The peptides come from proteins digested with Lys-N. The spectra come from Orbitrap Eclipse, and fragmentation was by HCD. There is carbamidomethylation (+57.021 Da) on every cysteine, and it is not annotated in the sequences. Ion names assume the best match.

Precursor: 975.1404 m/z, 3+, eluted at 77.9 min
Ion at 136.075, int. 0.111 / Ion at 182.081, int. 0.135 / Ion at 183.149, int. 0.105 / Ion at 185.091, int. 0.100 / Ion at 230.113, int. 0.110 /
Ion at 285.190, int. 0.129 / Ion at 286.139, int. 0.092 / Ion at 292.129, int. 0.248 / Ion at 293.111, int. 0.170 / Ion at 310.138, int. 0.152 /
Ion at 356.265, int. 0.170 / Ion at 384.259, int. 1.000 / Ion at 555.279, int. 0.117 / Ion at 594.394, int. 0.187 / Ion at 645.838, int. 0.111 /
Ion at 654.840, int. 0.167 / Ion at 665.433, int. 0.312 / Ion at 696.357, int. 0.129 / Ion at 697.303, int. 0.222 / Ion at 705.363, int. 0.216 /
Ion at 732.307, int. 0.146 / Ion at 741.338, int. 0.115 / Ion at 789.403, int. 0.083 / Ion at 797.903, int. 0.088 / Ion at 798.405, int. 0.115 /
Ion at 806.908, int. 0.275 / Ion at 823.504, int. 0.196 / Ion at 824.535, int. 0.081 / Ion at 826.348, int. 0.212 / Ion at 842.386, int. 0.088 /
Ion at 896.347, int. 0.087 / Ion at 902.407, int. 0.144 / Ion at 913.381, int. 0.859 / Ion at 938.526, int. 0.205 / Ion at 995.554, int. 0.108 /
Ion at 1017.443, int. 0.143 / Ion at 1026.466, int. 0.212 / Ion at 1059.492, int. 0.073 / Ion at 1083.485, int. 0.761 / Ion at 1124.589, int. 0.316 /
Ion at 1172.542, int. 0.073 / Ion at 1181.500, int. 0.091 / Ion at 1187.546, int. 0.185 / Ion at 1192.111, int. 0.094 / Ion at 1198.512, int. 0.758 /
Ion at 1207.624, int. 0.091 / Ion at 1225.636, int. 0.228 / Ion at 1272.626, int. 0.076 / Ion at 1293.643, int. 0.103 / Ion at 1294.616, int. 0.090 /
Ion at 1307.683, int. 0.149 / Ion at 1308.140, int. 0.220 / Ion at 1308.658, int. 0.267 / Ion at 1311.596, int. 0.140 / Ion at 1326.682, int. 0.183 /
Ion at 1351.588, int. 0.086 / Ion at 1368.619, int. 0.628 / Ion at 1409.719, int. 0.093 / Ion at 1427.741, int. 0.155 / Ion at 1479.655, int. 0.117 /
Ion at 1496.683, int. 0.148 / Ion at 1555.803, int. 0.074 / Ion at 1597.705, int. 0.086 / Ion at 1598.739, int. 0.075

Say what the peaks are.
- y1+, 182.081
- y2+, 310.138
- y5+, 697.303
- y6+, 826.348
- y7+, 913.381
- y8+, 1026.466
- y9+, 1083.485
- y10+, 1198.512
- y11+, 1311.596
- y12+, 1368.619
- y13+, 1496.683
- y14+, 1597.705
- b3+, 285.190
- b4+, 384.259
- b6+, 594.394
- b7+, 665.433
- b9+, 823.504
- b10+, 938.526
- b11+, 995.554
- b12+, 1124.589
- b13+, 1225.636
- b14+, 1326.682
- b15+, 1427.741
- b16+, 1555.803
- b17++, 806.908
- b24++, 1192.111
- y2-H2O+, 292.129
- y2-NH3+, 293.111
- y7-NH3+, 896.347
- y10-NH3+, 1181.500
- y12-NH3+, 1351.588
- y13-NH3+, 1479.655
- b13-H2O+, 1207.624
- b14-H2O+, 1308.658
- b14-H2O++, 654.840
- b15-H2O+, 1409.719
- b15-H2O++, 705.363
- b17-H2O++, 797.903
- b17-NH3++, 798.405
- a4+, 356.265
- TQ internal, 230.113
- GLD internal, 286.139
- PLAGTD internal, 555.279
- imm(Y), 136.075

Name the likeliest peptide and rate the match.
KGVVPLAGTDGETTTQGLDGLSERCAQY - confident

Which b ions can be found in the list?
b3, b4, b6, b7, b9, b10, b11, b12, b13, b14, b15, b16, b17 and b24.

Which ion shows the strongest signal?
m/z 384.259, ion b4+, the first 4 residues (KGVV), charge 1+.

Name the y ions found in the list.
y1, y2, y5, y6, y7, y8, y9, y10, y11, y12, y13 and y14.

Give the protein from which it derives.
Fructose-bisphosphate aldolase C (ALDOC, P09972), residues 111 to 138.